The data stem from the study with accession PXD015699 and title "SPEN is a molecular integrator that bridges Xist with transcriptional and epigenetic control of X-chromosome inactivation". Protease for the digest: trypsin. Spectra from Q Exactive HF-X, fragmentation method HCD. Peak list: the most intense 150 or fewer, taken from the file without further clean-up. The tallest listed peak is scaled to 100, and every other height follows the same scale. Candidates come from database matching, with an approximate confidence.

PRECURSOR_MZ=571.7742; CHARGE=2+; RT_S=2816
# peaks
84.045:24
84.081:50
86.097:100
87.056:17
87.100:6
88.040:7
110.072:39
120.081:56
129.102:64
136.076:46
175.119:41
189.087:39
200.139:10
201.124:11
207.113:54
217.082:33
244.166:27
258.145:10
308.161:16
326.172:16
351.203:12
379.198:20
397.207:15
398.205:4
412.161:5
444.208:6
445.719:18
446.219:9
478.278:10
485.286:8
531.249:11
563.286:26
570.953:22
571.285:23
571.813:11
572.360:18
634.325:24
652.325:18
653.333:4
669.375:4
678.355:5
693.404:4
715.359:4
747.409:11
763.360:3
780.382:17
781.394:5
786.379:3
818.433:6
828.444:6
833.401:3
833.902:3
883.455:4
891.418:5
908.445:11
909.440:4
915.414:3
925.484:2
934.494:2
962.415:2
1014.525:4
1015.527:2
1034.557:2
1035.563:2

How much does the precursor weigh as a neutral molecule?
That works out to 1141.534 Da: (m/z − 1.00728) × 2.

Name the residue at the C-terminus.
Arginine, symbol R.

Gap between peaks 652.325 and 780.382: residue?
With a residue mass of 128.059, glutamine (Q) matches the gap of 128.057.

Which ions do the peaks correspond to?
175.119: y1, 478.278: y4, 652.325: y6, 780.382: y7, 908.445: y8, 763.360: y7-NH3, 891.418: y8-NH3, 207.113: a2, 84.045: immonium Q-NH3, 120.081: immonium F, 653.333: y6 M+1

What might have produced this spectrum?
SFQQCAGFVR, 0.99

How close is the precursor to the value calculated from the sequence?
Calc. m/z 571.7742, error 0.0 ppm.